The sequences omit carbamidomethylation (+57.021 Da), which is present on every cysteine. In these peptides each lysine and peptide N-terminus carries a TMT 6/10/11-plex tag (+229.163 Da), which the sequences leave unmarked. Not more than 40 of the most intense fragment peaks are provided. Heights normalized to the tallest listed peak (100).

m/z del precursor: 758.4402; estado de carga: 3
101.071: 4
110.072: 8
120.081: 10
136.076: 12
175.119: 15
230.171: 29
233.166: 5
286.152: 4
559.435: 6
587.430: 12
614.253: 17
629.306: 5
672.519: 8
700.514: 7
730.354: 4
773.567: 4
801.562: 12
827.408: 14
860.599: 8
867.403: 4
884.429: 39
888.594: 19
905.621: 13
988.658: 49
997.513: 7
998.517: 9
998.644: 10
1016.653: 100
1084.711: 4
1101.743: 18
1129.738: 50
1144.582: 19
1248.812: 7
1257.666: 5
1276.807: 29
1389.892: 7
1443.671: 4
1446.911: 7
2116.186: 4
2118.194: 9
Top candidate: KITSQIFIGPTYYQR
Match probability: 99%
Competing matches: nothing close
PTMs: only the fixed ones
Chemical formula: C101[13C]8H171N23[15N]2O27
Cleavages seen: 12 of 14
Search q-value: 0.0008
Source protein: DNA-directed RNA polymerase II subunit RPB2 (POLR2B, P30876)
Location: 1036-1050
Organism: Homo sapiens
Order not fixed by the main ion series: Y12-Q14
Fragment annotation:
101.07  Imm-Q
120.08  Imm-F
136.08  Imm-Y
175.12  y1
230.17  whole tag
286.15  y2-NH3
559.44  a1
587.43  b1
629.31  y4
672.52  a2
700.51  b2
730.35  y5
773.57  a3
801.56  b3
827.41  y6
860.60  a4
867.40  y7-NH3
884.43  y7
888.59  b4
988.66  a5
997.51  y8
998.52  y8 iso1
998.64  b5-H2O
1016.65  b5
1101.74  a6
1129.74  b6
1144.58  y9
1248.81  a7
1257.67  y10
1276.81  b7
1389.89  b8
1446.91  b9

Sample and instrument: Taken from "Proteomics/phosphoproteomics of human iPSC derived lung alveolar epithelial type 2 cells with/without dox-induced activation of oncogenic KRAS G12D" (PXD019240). Derived from Homo sapiens. Conditions of this sample: strain: iPSC line with NKX2-1 GFP and SFTPC tdTomato reporters; material: iPSC-derived alveolar epithelial type 2 cells; genotype: doxycycline-inducible KRAS G12D in AAVS1; extract: whole proteome; tmt mix: doxycycline vs vehicle. Proteins were subjected to digestion with trypsin. The data come from Q Exactive HF-X. Charge deconvolution was applied to those fragments whose charge was readable.